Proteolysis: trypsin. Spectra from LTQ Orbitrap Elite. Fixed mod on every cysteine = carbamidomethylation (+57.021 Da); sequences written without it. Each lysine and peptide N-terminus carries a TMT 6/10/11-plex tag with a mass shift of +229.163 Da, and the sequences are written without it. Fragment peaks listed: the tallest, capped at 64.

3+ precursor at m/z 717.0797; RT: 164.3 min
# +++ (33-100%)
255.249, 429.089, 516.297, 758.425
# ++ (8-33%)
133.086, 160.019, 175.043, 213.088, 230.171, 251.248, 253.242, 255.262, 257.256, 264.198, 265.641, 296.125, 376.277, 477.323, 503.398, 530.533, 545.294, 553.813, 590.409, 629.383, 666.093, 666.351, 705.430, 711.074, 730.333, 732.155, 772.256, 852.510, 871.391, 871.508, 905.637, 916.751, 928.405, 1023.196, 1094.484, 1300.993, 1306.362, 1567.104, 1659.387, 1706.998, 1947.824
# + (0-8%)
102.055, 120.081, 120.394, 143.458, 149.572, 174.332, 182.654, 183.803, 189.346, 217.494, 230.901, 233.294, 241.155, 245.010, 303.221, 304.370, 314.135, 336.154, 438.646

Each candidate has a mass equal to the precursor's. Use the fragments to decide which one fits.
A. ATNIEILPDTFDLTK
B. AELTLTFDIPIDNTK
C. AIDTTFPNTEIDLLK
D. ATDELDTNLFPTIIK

Answer: A
Looking at matched b and y ions, we get 9 for A, 2 for B, 1 for C and 1 for D.

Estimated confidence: 99%
Annotated peaks: 102.055: immonium E | 120.081: immonium F | 230.171: cleaved tag | 296.125: int(PDT-H2O) | 314.135: int(PDT) | 376.277: y1 | 477.323: y2 | 516.297: b3 | 590.409: y3 | 629.383: b4 | 705.430: y4 | 711.074: prec-H2O³⁺ | 758.425: b5 | 852.510: y5 | 871.508: b6